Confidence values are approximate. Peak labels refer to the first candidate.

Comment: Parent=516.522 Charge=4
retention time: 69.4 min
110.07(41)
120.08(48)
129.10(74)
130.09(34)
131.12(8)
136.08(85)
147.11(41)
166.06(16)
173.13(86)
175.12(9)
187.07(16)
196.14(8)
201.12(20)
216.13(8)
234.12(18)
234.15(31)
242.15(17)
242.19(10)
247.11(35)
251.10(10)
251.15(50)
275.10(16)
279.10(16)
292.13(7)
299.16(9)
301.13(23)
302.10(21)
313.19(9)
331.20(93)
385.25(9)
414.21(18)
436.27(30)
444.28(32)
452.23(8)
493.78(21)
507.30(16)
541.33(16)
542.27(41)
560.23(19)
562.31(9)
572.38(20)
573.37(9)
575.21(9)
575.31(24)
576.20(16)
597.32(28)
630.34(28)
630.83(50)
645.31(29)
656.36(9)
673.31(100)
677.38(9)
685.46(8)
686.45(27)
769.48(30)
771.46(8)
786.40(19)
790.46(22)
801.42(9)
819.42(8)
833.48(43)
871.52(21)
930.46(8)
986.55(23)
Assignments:
m/z 673.31: b6
m/z 331.20: y3
m/z 136.08: Imm-Y
m/z 129.10: y1-H2O
m/z 630.83: y11-NH3(2+)
m/z 251.15: b2
m/z 147.11: y1
m/z 542.27: b5
m/z 110.07: Imm-H
m/z 130.09: y1-NH3
m/z 444.28: y4
m/z 234.15: y2
m/z 436.27: y8(2+)
m/z 645.31: a6
m/z 630.34: y11-H2O(2+)
m/z 575.31: y10(2+)
m/z 301.13: internal HY
m/z 986.55: y9
m/z 493.78: y9(2+)
m/z 871.52: y8
m/z 302.10: internal DGE
m/z 572.38: y5
m/z 786.40: b7
m/z 414.21: b3
m/z 234.12: b4-H2O(2+)
m/z 242.15: internal LQ
m/z 279.10: internal YD
m/z 187.07: internal GE
m/z 242.19: internal LK
m/z 251.10: internal YD-CO
m/z 313.19: y3-H2O
m/z 685.46: y6
m/z 216.13: y2-H2O
m/z 292.13: internal QY
First choice: IHYAGMLQYDGELKLPSK [confident]
Chemical formula: C94H147N23O27S
Calculated monoisotopic mass: 2062.0557 Da
Explained intensity: 65%
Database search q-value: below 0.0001
Precursor neutral mass: 2062.059 Da
Order not shown by the fragments: I1-H2, A4-G5, G11-E12

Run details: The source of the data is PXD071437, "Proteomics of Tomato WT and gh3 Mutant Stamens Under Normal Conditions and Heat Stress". The sample comes from Solanum lycopersicum. Experimental condition: strain: Micro-Tom; material: stamens from 10 mm floral buds. Protein cleavage by trypsin. Spectra from Q Exactive.